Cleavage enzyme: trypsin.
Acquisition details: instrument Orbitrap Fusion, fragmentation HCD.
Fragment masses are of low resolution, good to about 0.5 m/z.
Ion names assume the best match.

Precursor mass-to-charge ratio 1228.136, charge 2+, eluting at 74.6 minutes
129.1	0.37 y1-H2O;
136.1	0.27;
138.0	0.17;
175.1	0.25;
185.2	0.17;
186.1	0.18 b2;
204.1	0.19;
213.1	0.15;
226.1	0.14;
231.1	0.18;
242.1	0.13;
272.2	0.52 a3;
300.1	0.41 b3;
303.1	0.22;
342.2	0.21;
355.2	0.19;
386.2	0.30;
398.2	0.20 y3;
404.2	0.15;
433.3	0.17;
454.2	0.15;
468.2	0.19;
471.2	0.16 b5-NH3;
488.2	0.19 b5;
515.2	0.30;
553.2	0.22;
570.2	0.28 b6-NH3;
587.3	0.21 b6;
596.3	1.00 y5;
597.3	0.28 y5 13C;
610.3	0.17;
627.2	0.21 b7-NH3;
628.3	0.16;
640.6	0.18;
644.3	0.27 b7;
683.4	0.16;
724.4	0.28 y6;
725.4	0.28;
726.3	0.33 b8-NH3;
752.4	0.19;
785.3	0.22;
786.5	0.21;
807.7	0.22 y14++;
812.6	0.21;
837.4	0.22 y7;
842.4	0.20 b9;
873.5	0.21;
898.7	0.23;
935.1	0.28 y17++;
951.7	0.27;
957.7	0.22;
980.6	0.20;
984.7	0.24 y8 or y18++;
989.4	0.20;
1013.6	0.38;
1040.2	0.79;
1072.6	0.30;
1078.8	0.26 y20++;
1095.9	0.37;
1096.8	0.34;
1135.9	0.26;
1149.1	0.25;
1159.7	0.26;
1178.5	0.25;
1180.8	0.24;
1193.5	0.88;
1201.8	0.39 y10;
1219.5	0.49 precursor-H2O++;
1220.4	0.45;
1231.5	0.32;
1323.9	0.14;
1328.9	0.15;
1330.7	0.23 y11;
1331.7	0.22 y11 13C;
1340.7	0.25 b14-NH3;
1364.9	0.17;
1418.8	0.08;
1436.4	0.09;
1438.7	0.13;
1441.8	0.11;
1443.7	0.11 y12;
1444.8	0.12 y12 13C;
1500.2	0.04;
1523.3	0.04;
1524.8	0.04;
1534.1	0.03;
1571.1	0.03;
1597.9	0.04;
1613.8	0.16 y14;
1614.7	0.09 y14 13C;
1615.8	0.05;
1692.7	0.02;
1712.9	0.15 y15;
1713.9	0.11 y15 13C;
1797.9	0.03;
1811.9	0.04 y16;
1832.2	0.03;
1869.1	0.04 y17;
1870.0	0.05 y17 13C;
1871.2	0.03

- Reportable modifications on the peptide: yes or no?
  No, there is none to report.

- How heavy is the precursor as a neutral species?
  2454.257 Da = 2 × (m/z − 1.00728).

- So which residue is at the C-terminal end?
  K, that is, lysine.

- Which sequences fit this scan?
  ANNMGVGVVGIIECNFLKPTHNK
Match confidence: 99%

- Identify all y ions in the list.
  y3, y5, y6, y7, y10, y11, y12, y14, y15, y16, y17 and y20.

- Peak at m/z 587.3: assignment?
  Assignment for m/z 587.3: b6, i.e. the first 6 residues (ANNMGV), charge 1+.

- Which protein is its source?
  MORC family CW-type zinc finger protein 3 (Morc3, F7BJB9), residues 336 to 358.

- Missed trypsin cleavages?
  Missed sites: 0.